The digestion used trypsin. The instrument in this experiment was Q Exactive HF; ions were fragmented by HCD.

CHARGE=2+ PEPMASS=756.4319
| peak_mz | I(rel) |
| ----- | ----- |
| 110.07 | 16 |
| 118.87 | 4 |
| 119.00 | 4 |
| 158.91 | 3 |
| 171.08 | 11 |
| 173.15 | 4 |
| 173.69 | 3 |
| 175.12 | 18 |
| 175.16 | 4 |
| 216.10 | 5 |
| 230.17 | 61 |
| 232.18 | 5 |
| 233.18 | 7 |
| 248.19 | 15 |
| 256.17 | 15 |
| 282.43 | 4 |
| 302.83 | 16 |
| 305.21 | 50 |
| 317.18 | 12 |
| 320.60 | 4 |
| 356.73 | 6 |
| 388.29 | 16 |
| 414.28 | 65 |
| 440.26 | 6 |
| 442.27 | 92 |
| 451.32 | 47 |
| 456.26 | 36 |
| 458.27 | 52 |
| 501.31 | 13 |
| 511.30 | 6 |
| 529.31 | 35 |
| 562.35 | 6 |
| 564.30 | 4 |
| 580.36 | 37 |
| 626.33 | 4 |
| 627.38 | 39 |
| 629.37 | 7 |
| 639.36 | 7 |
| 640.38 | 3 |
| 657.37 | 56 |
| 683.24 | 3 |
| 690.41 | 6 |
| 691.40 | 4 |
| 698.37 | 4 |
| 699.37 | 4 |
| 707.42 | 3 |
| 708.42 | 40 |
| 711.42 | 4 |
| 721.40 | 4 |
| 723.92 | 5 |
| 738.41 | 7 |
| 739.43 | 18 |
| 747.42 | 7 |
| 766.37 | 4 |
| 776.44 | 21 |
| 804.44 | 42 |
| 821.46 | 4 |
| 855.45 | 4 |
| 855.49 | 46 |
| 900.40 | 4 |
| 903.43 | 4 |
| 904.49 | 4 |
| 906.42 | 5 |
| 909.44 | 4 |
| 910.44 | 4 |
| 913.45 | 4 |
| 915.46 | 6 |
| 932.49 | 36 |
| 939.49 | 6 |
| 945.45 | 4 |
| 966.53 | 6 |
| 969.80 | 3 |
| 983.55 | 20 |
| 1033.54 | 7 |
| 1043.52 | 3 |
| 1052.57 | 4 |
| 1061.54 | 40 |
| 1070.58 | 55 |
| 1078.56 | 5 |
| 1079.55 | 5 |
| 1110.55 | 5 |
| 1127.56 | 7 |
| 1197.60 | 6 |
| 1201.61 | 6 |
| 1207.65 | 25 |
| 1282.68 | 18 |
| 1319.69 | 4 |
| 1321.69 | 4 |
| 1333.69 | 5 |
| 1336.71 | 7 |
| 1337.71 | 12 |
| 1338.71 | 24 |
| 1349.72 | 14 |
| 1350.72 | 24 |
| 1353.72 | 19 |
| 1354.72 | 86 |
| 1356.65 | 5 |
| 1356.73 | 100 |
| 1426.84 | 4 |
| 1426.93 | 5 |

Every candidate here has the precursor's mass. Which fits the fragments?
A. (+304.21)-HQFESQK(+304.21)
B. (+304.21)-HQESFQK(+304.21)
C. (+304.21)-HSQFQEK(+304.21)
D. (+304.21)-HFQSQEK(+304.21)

(+304.21)-HSQFQEK(+304.21) (C). Compare the matched b and y ions: 4 for A, 5 for B, 12 for C and 8 for D.

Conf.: near certain, 99%
Peak identities:
mz,ion
110.07,imm(H)
216.10,internal SQ
305.21,tag ion
414.28,a_1
442.27,b_1
451.32,y_1
501.31,a_2
511.30,b_2-H2O
529.31,b_2
562.35,y_2-H2O
580.36,y_2
629.37,a_3
639.36,b_3-H2O
657.37,b_3
690.41,y_3-H2O
691.40,y_3-NH3
708.42,y_3
747.42,precursor-H2O++
776.44,a_4
804.44,b_4
855.49,y_4
904.49,a_5
915.46,b_5-NH3
932.49,b_5
966.53,y_5-NH3
983.55,y_5
1033.54,a_6
1043.52,b_6-H2O
1052.57,y_6-H2O
1061.54,b_6
1070.58,y_6